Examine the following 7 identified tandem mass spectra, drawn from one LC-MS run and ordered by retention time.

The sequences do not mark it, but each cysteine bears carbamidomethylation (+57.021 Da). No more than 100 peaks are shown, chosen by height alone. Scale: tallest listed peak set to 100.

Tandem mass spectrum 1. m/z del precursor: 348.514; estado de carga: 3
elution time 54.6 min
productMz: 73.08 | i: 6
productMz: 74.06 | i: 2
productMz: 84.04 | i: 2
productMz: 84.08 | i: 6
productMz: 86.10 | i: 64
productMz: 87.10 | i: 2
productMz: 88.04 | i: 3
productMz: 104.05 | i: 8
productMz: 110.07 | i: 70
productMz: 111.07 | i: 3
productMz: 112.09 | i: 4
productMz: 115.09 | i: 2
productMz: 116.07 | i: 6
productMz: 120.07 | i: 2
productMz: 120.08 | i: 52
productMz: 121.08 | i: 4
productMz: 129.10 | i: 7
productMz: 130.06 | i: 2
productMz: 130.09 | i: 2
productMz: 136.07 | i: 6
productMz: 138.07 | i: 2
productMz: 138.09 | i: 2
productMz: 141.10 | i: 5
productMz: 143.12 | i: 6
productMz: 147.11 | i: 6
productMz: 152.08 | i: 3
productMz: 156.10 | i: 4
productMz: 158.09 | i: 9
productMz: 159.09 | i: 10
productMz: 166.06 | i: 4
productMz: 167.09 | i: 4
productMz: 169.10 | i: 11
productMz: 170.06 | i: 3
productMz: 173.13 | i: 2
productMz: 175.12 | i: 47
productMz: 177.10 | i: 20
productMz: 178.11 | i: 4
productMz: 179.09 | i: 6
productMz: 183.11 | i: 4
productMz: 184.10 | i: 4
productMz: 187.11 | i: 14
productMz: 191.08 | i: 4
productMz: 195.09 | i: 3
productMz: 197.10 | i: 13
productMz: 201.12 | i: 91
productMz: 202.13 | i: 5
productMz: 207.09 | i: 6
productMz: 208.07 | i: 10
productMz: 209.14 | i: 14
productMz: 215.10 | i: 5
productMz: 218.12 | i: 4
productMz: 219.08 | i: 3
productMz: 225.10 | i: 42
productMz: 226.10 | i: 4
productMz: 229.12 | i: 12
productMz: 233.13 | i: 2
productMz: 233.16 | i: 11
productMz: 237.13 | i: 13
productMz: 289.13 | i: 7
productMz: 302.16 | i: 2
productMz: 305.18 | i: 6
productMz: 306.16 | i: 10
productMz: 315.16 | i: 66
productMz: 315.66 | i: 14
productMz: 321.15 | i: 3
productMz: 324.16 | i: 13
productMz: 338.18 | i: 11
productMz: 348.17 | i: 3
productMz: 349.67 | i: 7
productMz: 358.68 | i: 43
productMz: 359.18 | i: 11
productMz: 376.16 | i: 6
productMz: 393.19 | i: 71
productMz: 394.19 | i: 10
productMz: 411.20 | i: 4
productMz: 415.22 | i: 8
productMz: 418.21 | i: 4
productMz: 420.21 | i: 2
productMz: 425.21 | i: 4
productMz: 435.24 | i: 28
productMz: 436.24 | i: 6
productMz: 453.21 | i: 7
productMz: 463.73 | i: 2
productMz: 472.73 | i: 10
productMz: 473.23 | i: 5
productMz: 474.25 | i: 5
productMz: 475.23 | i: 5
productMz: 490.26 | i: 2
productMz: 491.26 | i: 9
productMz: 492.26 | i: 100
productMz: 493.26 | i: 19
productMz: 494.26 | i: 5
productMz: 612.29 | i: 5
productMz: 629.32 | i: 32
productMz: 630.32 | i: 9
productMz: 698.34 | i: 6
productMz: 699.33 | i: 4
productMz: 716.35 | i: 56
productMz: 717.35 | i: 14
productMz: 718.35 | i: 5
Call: VDLSHVSMR 0.99
Assignments: 175.12 (y(1)), 306.16 (y(2)), 393.19 (y(3)), 492.26 (y(4)), 629.32 (y(5)), 315.16 (y(5)^2), 716.35 (y(6)), 358.68 (y(6)^2), 472.73 (y(8)^2), 215.10 (b(2)), 415.22 (b(4)), 158.09 (y(1)-NH3), 289.13 (y(2)-NH3), 376.16 (y(3)-NH3), 474.25 (y(4)-H2O), 475.23 (y(4)-NH3), 612.29 (y(5)-NH3), 698.34 (y(6)-H2O), 699.33 (y(6)-NH3), 463.73 (y(8)-H2O^2), 187.11 (a(2)), 173.13 (LS-CO internal), 183.11 (LS-H2O internal), 191.08 (SM-CO internal), 197.10 (SH-CO internal), 201.12 (LS internal), 207.09 (SH-H2O internal), 209.14 (HV-CO internal), 219.08 (SM internal), 225.10 (SH internal), 229.12 (DL internal), 237.13 (HV internal), 324.16 (SHV internal), 338.18 (LSH internal), 411.20 (SHVS internal), 453.21 (DLSH internal), 86.10 (imm. L/I), 88.04 (imm. D), 104.05 (imm. M), 110.07 (imm. H), 112.09 (imm. R-NH3), 87.10 (imm. L/I M+1), 111.07 (imm. H M+1), 202.13 (LS internal M+1), 226.10 (SH internal M+1), 315.66 (y(5)^2 M+1), 359.18 (y(6)^2 M+1), 394.19 (y(3) M+1), 473.23 (y(8)^2 M+1), 493.26 (y(4) M+1), 630.32 (y(5) M+1), 717.35 (y(6) M+1), 718.35 (y(6) M+2)

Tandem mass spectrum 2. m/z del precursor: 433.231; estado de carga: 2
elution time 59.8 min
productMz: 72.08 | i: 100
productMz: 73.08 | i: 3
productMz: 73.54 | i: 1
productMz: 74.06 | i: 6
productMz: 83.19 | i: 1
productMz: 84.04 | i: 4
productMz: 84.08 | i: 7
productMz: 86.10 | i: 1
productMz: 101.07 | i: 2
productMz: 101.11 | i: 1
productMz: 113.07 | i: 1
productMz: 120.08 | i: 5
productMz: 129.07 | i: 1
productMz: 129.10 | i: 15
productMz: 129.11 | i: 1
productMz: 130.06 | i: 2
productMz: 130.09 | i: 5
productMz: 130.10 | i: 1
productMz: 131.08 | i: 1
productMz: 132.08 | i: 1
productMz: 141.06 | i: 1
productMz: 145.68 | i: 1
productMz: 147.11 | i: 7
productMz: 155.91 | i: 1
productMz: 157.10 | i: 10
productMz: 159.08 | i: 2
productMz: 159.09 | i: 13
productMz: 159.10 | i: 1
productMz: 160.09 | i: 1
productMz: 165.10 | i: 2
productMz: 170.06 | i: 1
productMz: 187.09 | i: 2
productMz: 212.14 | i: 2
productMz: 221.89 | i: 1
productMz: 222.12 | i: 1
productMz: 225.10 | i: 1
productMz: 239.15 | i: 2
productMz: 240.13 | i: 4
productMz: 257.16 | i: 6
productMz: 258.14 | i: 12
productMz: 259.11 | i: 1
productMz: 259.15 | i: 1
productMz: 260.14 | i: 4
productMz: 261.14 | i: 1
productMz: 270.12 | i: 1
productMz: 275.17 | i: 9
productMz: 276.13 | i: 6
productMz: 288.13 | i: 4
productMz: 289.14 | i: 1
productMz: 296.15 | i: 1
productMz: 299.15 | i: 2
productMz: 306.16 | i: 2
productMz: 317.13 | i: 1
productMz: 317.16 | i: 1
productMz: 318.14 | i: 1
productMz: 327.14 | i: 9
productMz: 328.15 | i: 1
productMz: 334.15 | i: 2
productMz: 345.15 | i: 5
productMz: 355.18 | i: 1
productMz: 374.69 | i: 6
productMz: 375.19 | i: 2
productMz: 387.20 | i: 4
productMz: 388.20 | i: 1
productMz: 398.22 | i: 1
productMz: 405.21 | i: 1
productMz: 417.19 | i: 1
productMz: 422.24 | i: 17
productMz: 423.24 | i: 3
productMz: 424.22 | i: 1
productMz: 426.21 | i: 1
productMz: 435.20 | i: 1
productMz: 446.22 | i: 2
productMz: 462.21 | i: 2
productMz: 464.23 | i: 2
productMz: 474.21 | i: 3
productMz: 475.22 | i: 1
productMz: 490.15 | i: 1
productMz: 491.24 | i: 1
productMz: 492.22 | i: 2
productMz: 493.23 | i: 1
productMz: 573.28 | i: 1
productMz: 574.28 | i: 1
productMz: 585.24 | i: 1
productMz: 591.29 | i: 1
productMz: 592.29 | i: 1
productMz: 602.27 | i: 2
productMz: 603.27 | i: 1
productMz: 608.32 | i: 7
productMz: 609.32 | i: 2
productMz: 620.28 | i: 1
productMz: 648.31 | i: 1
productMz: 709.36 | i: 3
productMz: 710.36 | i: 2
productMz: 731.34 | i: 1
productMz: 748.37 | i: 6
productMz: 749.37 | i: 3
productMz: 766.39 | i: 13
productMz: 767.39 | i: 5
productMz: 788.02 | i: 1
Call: VGTWFQK 0.99
Assignments: 147.11 (y(1)), 275.17 (y(2)), 422.24 (y(3)), 608.32 (y(4)), 709.36 (y(5)), 355.18 (y(5)^2), 766.39 (y(6)), 157.10 (b(2)), 258.14 (b(3)), 591.29 (b(5)), 130.09 (y(1)-NH3), 257.16 (y(2)-H2O), 405.21 (y(3)-NH3), 296.15 (y(4)-NH3^2), 748.37 (y(6)-H2O), 374.69 (y(6)-H2O^2), 240.13 (b(3)-H2O), 426.21 (b(4)-H2O), 573.28 (b(5)-H2O), 129.10 (a(2)), 424.22 (parent-H2O^2), 131.08 (GT-CO internal), 141.06 (GT-H2O internal), 159.08 (GT internal), 260.14 (TW-CO internal), 270.12 (TW-H2O internal), 276.13 (FQ internal), 288.13 (TW internal), 306.16 (WF-CO internal), 327.14 (GTW-H2O internal), 334.15 (WF internal), 345.15 (GTW internal), 462.21 (WFQ internal), 492.22 (GTWF internal), 72.08 (imm. V), 74.06 (imm. T), 84.04 (imm. Q-NH3), 84.08 (imm. K-NH3), 101.07 (imm. Q), 101.11 (imm. K), 120.08 (imm. F), 159.09 (imm. W), 73.08 (imm. V M+1), 160.09 (imm. W M+1), 259.15 (b(3) M+1), 261.14 (TW-CO internal M+1), 289.14 (TW internal M+1), 328.15 (GTW-H2O internal M+1), 375.19 (y(6)-H2O^2 M+1), 423.24 (y(3) M+1), 493.23 (GTWF internal M+1), 609.32 (y(4) M+1), 710.36 (y(5) M+1), 749.37 (y(6)-H2O M+1), 767.39 (y(6) M+1)

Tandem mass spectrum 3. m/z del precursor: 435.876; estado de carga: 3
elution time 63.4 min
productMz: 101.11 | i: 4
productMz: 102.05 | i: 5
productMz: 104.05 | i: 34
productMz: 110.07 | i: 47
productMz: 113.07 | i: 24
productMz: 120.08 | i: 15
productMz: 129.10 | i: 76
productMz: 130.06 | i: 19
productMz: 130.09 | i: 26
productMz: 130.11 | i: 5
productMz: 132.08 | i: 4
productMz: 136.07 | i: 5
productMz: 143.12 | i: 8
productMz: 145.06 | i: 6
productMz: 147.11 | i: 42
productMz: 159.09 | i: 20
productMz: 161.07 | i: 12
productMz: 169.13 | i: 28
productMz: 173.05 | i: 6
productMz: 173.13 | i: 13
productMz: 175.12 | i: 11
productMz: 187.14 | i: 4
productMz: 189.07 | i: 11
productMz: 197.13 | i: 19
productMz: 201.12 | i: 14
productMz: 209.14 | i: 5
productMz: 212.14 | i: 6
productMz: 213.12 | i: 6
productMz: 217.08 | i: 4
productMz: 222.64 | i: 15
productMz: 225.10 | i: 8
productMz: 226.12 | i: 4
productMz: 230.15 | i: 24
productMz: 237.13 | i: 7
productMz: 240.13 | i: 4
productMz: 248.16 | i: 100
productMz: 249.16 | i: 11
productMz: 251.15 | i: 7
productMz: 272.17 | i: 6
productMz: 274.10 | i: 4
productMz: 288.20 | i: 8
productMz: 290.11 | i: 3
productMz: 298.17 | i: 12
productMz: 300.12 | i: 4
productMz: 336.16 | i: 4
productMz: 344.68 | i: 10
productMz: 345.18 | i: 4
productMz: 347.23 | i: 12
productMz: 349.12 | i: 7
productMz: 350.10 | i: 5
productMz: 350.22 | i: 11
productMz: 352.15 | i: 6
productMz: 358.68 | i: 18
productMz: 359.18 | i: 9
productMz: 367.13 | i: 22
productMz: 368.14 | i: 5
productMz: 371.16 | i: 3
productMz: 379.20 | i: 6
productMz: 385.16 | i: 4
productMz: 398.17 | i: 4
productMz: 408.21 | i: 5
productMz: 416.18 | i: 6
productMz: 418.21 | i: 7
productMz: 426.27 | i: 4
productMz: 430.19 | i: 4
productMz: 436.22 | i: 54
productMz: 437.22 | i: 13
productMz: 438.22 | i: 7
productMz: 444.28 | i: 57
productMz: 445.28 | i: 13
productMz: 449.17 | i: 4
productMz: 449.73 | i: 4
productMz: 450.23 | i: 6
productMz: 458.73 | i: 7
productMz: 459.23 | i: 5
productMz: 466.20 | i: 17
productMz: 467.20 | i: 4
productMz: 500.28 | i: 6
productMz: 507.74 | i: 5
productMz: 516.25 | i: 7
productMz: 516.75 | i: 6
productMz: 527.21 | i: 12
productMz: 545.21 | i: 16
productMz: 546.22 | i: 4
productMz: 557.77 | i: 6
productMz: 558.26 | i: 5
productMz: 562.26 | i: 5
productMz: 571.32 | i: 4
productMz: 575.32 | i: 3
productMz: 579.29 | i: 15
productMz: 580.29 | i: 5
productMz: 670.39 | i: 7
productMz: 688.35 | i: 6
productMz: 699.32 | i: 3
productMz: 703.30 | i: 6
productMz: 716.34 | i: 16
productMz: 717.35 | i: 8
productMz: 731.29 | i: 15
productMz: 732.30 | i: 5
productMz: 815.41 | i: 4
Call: DGDKEWMPVTK 0.99
Assignments: 147.11 (y(1)), 248.16 (y(2)), 347.23 (y(3)), 444.28 (y(4)), 222.64 (y(4)^2), 575.32 (y(5)), 173.05 (b(2)), 416.18 (b(4)), 545.21 (b(5)), 731.29 (b(6)), 129.10 (y(1)-H2O), 130.09 (y(1)-NH3), 230.15 (y(2)-H2O), 426.27 (y(4)-H2O), 398.17 (b(4)-H2O), 527.21 (b(5)-H2O), 145.06 (a(2)), 703.30 (a(6)), 298.17 (PVT internal), 430.19 (GDKE internal), 101.11 (imm. K), 102.05 (imm. E), 104.05 (imm. M), 159.09 (imm. W), 130.11 (y(1)-H2O M+1), 249.16 (y(2) M+1), 445.28 (y(4) M+1), 546.22 (b(5) M+1), 732.30 (b(6) M+1)

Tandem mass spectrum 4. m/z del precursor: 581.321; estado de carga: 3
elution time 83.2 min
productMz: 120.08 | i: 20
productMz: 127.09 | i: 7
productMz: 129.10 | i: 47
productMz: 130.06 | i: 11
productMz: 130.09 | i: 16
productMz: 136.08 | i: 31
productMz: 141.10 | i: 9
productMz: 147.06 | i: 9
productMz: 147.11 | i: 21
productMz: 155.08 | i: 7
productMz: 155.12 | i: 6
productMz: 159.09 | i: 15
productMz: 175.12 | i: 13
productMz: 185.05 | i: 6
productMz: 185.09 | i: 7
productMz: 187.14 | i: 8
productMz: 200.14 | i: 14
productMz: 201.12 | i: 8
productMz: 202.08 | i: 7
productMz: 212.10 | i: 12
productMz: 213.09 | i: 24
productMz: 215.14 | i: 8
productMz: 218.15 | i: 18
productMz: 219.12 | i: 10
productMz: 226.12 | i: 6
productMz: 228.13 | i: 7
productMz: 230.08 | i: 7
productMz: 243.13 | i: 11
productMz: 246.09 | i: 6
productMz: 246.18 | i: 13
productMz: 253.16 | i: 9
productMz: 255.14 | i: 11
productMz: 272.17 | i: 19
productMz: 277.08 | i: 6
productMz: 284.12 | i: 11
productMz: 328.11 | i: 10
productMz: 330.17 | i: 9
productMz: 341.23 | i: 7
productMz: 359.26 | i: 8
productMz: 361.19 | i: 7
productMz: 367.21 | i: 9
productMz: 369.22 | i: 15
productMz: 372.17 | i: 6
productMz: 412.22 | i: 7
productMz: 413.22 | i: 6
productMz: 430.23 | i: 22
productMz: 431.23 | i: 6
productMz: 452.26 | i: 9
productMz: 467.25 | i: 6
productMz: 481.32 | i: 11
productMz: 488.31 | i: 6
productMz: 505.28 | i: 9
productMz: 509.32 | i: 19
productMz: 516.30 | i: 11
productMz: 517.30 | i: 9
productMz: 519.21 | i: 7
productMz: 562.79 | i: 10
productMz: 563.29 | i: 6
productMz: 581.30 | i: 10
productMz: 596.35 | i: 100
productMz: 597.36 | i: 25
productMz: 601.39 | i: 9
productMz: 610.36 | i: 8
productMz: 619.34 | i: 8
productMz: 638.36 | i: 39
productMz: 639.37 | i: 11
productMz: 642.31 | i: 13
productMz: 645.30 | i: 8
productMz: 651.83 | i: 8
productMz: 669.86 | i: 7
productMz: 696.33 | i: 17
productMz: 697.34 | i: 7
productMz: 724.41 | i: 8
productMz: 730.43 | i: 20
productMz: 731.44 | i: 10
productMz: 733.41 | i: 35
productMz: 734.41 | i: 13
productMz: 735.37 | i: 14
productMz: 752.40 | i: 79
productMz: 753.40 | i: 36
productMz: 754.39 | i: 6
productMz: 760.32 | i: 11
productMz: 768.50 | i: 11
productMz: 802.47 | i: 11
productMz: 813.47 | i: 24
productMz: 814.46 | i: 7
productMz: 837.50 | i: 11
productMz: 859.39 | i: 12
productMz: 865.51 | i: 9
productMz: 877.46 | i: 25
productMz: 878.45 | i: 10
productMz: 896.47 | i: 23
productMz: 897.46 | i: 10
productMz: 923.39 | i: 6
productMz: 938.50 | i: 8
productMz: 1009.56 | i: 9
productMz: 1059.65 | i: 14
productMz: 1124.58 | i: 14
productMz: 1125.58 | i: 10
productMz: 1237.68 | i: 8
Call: LRAPAENIM(+15.99)ELELVK 0.99
Assignments: 147.11 (y(1)), 246.18 (y(2)), 359.26 (y(3)), 488.31 (y(4)), 601.39 (y(5)), 730.43 (y(6)), 877.46 (y(7)), 341.23 (b(3)), 509.32 (b(5)), 638.36 (b(6)), 752.40 (b(7)), 129.10 (y(1)-H2O), 130.09 (y(1)-NH3), 813.47 (y(7)-CH4SO), 430.23 (y(7)-H2O^2), 253.16 (b(2)-NH3), 127.09 (b(2)-NH3^2), 735.37 (b(7)-NH3), 481.32 (a(5)), 610.36 (a(6)), 724.41 (a(7)), 372.17 (ELE internal), 519.21 (M(+15.99)ELE internal), 814.46 (y(7)-CH4SO M+1)
Likely co-fragmented peptide: KKPNPEMLFTDVYDEM(+15.99)PPR [z=4] - 175.12 (y(1)), 272.17 (y(2)), 369.22 (y(3)), 645.30 (y(5)), 760.32 (y(6)), 923.39 (y(7)), 938.50 (b(8))

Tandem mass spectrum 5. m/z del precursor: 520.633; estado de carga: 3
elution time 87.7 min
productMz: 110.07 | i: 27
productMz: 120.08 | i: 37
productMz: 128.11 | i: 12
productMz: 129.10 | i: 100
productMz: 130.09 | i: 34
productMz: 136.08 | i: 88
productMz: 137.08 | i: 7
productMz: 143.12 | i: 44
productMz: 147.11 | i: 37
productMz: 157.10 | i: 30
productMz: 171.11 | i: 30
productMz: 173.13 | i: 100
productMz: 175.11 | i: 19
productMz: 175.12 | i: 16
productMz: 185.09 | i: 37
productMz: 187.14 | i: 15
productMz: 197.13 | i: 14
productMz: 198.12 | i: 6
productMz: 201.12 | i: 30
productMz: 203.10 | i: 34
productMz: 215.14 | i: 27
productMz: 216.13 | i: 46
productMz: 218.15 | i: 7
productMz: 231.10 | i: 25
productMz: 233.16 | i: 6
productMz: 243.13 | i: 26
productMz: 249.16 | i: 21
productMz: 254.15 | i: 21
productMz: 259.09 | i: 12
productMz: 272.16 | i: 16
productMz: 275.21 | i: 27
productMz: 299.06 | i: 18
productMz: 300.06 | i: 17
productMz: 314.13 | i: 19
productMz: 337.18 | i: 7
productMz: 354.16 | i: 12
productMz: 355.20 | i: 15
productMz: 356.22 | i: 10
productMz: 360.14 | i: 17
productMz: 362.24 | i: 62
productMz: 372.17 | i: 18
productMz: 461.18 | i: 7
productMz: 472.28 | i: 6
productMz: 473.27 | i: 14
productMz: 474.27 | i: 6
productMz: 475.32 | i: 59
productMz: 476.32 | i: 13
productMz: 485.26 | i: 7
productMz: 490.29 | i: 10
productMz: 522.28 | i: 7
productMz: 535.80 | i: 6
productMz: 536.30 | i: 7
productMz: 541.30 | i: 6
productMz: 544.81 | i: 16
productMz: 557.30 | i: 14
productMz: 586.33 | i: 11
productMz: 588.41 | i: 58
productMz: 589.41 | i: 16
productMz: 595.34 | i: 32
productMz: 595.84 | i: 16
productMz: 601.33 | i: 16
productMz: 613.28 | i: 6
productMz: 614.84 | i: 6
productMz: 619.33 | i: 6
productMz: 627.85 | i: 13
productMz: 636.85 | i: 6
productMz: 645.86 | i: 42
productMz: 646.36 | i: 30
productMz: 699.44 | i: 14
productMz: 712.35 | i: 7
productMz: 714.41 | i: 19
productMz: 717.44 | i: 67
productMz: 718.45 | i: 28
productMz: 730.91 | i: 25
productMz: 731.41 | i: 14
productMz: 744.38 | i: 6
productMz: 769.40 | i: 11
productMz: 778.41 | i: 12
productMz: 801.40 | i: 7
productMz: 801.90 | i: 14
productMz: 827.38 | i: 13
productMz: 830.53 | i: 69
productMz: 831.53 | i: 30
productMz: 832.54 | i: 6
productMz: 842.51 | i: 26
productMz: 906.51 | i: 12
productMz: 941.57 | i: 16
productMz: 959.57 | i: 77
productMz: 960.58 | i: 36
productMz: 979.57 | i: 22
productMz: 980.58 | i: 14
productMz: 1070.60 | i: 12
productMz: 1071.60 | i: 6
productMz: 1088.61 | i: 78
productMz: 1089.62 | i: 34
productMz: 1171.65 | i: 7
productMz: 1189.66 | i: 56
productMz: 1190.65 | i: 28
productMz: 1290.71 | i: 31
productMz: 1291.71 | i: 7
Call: VGLTTEELELLSKK 0.99
Assignments: 147.11 (y(1)), 275.21 (y(2)), 362.24 (y(3)), 475.32 (y(4)), 588.41 (y(5)), 717.44 (y(6)), 830.53 (y(7)), 959.57 (y(8)), 1088.61 (y(9)), 544.81 (y(9)^2), 1189.66 (y(10)), 595.34 (y(10)^2), 1290.71 (y(11)), 645.86 (y(11)^2), 730.91 (y(13)^2), 157.10 (b(2)), 130.09 (y(1)-NH3), 699.44 (y(6)-H2O), 941.57 (y(8)-H2O), 1070.60 (y(9)-H2O), 535.80 (y(9)-H2O^2), 536.30 (y(9)-NH3^2), 1171.65 (y(10)-H2O), 586.33 (y(10)-H2O^2), 636.85 (y(11)-H2O^2), 712.35 (b(7)-H2O), 129.10 (a(2)), 143.12 (GL-CO internal), 171.11 (GL internal), 173.13 (LS-CO internal), 175.11 (TT-CO internal), 185.09 (TT-H2O internal), 187.14 (LT-CO internal), 197.13 (LT-H2O internal), 198.12 (SK-H2O internal), 201.12 (LS internal), 203.10 (TT internal), 215.14 (LT internal), 216.13 (SK internal), 231.10 (TE internal), 243.13 (EL internal), 254.15 (GLT-H2O internal), 259.09 (EE internal), 272.16 (GLT internal), 354.16 (EEL-H2O internal), 356.22 (LEL internal), 360.14 (TEE internal), 372.17 (EEL internal), 461.18 (TTEE internal), 485.26 (ELEL internal), 476.32 (y(4) M+1), 589.41 (y(5) M+1), 595.84 (y(10)^2 M+1), 646.36 (y(11)^2 M+1), 718.45 (y(6) M+1), 731.41 (y(13)^2 M+1), 831.53 (y(7) M+1), 832.54 (y(7) M+2), 960.58 (y(8) M+1), 1071.60 (y(9)-H2O M+1), 1089.62 (y(9) M+1), 1291.71 (y(11) M+1)

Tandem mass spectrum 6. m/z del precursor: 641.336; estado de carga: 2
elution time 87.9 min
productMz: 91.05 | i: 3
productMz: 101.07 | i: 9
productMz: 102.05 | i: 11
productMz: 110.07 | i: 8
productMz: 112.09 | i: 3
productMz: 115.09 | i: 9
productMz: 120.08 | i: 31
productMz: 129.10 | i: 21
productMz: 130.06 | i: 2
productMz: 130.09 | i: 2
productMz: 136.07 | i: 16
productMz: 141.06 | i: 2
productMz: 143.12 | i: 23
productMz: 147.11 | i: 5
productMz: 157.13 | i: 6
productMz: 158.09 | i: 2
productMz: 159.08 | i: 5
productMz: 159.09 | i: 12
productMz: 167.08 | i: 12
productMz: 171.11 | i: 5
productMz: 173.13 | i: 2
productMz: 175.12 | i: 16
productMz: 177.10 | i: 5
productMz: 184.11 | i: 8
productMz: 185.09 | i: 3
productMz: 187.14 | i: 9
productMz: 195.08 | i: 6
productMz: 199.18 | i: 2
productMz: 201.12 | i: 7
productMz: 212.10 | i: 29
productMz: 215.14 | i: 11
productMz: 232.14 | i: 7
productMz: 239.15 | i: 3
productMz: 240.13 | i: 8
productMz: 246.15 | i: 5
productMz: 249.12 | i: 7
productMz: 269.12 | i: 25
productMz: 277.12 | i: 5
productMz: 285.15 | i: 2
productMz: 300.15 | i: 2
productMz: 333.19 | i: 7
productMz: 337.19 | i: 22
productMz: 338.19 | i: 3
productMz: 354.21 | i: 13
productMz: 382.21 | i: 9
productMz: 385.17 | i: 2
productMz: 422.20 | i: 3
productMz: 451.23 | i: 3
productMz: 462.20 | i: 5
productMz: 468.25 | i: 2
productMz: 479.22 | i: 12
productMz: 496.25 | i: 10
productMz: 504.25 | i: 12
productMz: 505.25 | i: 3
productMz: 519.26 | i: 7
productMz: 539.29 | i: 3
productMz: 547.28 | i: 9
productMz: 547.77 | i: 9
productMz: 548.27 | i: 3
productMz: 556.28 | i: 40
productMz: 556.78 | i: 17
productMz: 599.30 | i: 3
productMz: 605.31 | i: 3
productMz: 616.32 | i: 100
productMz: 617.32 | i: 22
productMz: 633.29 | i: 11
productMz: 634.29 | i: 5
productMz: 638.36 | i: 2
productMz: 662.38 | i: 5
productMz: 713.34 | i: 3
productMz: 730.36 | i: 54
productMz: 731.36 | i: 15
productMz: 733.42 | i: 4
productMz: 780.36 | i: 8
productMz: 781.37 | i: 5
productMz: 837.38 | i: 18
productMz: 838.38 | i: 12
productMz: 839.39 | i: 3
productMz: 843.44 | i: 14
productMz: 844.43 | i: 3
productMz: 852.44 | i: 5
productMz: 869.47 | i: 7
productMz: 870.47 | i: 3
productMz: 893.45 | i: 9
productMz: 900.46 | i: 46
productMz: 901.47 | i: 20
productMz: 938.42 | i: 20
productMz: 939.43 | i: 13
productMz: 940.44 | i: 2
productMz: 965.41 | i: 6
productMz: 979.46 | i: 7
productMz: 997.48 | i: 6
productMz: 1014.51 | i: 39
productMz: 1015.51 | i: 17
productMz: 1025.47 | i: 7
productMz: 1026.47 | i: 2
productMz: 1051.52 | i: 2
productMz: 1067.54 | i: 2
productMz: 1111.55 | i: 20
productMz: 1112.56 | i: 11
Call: GLPNGLNPWTGR 0.99
Assignments: 175.12 (y(1)), 232.14 (y(2)), 333.19 (y(3)), 519.26 (y(4)), 616.32 (y(5)), 730.36 (y(6)), 843.44 (y(7)), 900.46 (y(8)), 1014.51 (y(9)), 1111.55 (y(10)), 556.28 (y(10)^2), 171.11 (b(2)), 382.21 (b(4)), 158.09 (y(1)-NH3), 713.34 (y(6)-NH3), 997.48 (y(9)-NH3), 547.28 (y(10)-H2O^2), 547.77 (y(10)-NH3^2), 422.20 (b(5)-NH3), 143.12 (a(2)), 354.21 (a(4)), 141.06 (TG-H2O internal), 159.08 (TG internal), 184.11 (PN-CO internal), 212.10 (PN internal), 269.12 (PNG internal), 285.15 (NGL internal), 496.25 (PNGLN internal), 112.09 (imm. R-NH3), 159.09 (imm. W), 548.27 (y(10)-NH3^2 M+1), 556.78 (y(10)^2 M+1), 617.32 (y(5) M+1), 731.36 (y(6) M+1), 901.47 (y(8) M+1), 1015.51 (y(9) M+1), 1112.56 (y(10) M+1)

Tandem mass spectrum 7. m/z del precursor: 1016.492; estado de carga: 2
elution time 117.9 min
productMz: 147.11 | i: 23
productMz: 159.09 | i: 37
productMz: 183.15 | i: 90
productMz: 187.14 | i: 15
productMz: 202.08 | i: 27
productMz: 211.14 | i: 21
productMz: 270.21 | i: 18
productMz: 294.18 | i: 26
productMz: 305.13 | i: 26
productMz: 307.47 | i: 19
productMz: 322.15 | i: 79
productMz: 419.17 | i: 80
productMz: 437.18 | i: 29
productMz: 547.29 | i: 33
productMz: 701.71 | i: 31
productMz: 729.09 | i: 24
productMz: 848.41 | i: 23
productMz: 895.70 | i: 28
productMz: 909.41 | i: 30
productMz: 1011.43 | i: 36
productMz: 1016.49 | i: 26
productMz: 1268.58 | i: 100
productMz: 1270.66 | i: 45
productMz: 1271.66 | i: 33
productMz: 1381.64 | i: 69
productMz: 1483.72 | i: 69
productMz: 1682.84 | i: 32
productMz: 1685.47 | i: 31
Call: WYSITLGSIGDYEGTQNK 0.90
Assignments: 147.11 (y(1)), 547.29 (y(5)), 1011.43 (y(9)), 1268.58 (y(12)), 1381.64 (y(13)), 1682.84 (y(16)), 437.18 (b(3)), 419.17 (b(3)-H2O), 322.15 (a(2)), 1016.49 (parent^2), 159.09 (imm. W)

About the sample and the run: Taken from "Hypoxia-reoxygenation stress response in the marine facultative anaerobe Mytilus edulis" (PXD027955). The sample derives from Mytilus edulis. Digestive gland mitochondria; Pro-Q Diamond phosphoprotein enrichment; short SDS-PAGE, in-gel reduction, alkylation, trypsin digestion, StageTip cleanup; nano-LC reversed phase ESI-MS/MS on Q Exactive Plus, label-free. Sample conditions: material: digestive gland mitochondria; extract: phosphoprotein enrichment; treatment: hypoxia-reoxygenation (10 min anoxia, 15 min reoxygenation). The protein sample was treated with trypsin for digestion.